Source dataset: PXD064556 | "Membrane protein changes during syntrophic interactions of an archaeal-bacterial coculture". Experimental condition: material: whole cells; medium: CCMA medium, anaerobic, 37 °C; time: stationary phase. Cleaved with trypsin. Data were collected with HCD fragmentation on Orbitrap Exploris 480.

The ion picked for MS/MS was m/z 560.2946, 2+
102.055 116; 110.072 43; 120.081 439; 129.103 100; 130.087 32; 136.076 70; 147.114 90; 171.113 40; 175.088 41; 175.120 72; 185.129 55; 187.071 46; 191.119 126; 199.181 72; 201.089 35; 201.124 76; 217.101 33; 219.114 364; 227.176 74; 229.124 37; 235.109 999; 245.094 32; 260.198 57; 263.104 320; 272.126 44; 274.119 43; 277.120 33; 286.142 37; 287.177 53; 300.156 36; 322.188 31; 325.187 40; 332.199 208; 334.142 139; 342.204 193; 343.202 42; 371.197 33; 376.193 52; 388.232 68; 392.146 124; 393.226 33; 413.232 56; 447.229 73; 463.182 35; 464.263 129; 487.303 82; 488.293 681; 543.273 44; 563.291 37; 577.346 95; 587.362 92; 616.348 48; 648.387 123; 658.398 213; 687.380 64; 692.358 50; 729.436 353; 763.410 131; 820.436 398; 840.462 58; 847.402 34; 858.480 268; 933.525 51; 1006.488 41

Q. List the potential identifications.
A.
1. ADIGDAIAAFR (confidence 99%)

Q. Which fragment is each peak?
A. imm(F) at 120.08 | y1+ at 175.12 | b2+ at 187.07 | internal DIG at 286.14 | b3+ at 300.16 | y2+ at 322.19 | internal DAIA at 371.20 | y3-NH3+ at 376.19 | y3+ at 393.23 | y4+ at 464.26 | y5+ at 577.35 | y6+ at 648.39 | y7+ at 763.41 | y8+ at 820.44 | y9+ at 933.53
Probably mixed in: DWGKFDIEAEVVNR [z=3] - y3+ at 388.23 | y4+ at 487.30 | y5+ at 616.35 | y6+ at 687.38